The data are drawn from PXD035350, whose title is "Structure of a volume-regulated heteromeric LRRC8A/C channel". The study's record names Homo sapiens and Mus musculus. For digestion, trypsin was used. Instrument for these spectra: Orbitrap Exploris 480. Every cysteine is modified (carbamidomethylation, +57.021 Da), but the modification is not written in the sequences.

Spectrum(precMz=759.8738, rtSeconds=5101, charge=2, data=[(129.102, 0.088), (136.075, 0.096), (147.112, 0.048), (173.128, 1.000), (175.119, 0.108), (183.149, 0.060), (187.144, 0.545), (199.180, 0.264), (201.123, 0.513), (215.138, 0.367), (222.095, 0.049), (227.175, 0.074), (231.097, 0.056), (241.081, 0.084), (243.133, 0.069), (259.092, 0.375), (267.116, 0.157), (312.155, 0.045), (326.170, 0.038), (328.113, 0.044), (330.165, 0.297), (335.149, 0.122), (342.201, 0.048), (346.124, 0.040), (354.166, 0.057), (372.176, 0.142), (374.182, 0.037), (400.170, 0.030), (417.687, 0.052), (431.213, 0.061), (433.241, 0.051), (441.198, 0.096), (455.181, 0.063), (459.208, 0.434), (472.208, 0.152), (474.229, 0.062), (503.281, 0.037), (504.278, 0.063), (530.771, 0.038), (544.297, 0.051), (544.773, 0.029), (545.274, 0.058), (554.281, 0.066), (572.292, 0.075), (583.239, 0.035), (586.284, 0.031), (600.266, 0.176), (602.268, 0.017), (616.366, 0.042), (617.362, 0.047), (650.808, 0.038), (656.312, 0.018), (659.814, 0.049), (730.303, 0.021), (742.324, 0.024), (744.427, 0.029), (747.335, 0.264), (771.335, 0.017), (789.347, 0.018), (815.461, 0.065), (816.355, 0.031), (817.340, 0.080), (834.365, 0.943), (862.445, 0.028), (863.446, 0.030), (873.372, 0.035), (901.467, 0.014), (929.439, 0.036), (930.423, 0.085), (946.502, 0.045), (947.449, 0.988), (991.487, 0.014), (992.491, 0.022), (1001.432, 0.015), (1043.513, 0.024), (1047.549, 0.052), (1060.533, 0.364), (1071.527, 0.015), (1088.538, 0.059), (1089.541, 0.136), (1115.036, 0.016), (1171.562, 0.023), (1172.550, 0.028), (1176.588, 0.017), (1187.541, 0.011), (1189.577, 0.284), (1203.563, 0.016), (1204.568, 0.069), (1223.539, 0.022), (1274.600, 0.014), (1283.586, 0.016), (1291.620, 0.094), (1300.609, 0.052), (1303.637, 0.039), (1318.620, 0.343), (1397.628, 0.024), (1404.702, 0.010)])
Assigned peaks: 175.119 -> y1, 335.149 -> y2, 472.208 -> y3, 600.266 -> y4, 747.335 -> y5, 834.365 -> y6, 417.687 -> y6++, 947.449 -> y7, 474.229 -> y7++, 1060.533 -> y8, 530.771 -> y8++, 1189.577 -> y9, 1318.620 -> y10, 659.814 -> y10++, 201.123 -> b2, 330.165 -> b3, 459.208 -> b4, 572.292 -> b5, 455.181 -> y3-NH3, 583.239 -> y4-NH3, 730.303 -> y5-NH3, 816.355 -> y6-H2O, 817.340 -> y6-NH3, 929.439 -> y7-H2O, 930.423 -> y7-NH3, 1043.513 -> y8-NH3, 1171.562 -> y9-H2O, 1172.550 -> y9-NH3, 586.284 -> y9-H2O++, 1300.609 -> y10-H2O, 650.808 -> y10-H2O++, 312.155 -> b3-H2O, 441.198 -> b4-H2O, 554.281 -> b5-H2O, 901.467 -> b8-H2O, 173.128 -> a2, 431.213 -> a4, 544.297 -> a5, 199.180 -> int. IL-CO, 227.175 -> int. IL, 231.097 -> int. EE-CO, 241.081 -> int. EE-H2O, 243.133 -> int. IE, 259.092 -> int. EE, 354.166 -> int. IEE-H2O, 372.176 -> int. IEE
Leading candidate: SIEEILSFQHCR (confident)
Modifications: only the fixed ones
Chemical formula: C65H103N19O21S
Monoisotopic mass: 1517.7297 Da
Error: +2.2 ppm
Matched intensity: 74%
Cleavages seen: 10 of 11
Observed mass: 1517.733 Da
Likely also present: TLVDPENMLATANK, 2+, precursor 758.89. Ions: 147.112 -> y1, 215.138 -> b2, 433.241 -> y4, 504.278 -> y5, 617.362 -> y6, 862.445 -> y8, 991.487 -> y9, 1088.538 -> y10, 1203.563 -> y11